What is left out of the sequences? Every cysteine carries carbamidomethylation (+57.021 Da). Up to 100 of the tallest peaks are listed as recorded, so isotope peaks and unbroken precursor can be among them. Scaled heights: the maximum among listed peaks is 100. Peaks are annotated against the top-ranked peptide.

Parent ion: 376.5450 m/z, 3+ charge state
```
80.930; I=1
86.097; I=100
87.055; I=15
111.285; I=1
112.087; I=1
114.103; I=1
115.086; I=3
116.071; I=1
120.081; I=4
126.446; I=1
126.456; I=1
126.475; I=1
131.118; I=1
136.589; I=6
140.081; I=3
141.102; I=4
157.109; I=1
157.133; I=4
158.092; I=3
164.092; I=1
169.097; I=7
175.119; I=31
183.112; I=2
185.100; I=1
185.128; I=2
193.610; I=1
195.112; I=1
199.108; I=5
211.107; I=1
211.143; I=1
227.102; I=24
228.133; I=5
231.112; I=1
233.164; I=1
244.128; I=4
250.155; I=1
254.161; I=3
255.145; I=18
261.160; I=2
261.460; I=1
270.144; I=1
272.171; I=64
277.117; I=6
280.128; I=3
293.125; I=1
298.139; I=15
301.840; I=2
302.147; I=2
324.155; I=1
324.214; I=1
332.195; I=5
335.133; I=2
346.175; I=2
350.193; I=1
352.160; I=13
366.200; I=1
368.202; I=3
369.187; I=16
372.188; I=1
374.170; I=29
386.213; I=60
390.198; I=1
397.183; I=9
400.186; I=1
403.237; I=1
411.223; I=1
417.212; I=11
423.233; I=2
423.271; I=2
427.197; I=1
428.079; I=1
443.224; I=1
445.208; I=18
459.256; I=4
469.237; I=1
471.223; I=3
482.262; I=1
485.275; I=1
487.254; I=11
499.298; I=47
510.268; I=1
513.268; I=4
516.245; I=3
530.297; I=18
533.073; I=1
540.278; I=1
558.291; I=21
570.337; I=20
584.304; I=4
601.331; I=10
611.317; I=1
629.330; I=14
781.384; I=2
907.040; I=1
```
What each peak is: 86.097 -> Imm-L/I; 272.171 -> y2; 386.213 -> y3; 499.298 -> y4; 175.119 -> y1; 374.170 -> PEF internal; 227.102 -> PE internal; 558.291 -> b5; 570.337 -> y5; 445.208 -> b4; 530.297 -> a5; 255.145 -> y2-NH3; 369.187 -> y3-NH3; 87.055 -> Imm-N; 298.139 -> b3; 629.330 -> b6; 487.254 -> PEFL internal; 417.212 -> a4; 601.331 -> a6; 169.097 -> b2; 277.117 -> EF internal; 136.589 -> y2^2; 199.108 -> PE-CO internal; 228.133 -> LN internal; 332.195 -> FLA internal; 157.133 -> LA-CO internal; 141.102 -> a2; 120.081 -> Imm-F; 280.128 -> b3-H2O; 158.092 -> y1-NH3; 368.202 -> y3-H2O; 254.161 -> y2-H2O; 185.128 -> LA internal; 261.160 -> FL internal; 112.087 -> Imm-R-NH3; 611.317 -> b6-H2O; 540.278 -> b5-H2O; 233.164 -> FL-CO internal; 185.100 -> y3-NH3^2; 270.144 -> a3; 427.197 -> b4-H2O; 250.155 -> y4^2; 193.610 -> y3^2; 157.109 -> y1-H2O
Rank 1: APEFLALNPR, secure
Formula: C52H82N14O14
Calculated mass: 1126.6135 Da
Mass error: -0.3 ppm
Share of listed intensity explained: 86%
Backbone bonds with an ion: 8 of 9
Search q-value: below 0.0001
Organism: Sordaria macrospora
Measured neutral mass: 1126.613 Da

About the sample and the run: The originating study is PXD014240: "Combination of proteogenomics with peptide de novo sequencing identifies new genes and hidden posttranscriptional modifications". The sample was taken from Sordaria macrospora. Experimental condition: strain: R19027 (wild type); genotype: wild type; genome: PRJNA391581; material: mycelium; time: 7 days; medium: BMM liquid medium; method: trypsin digestion, pH 8. Proteins were subjected to digestion with trypsin.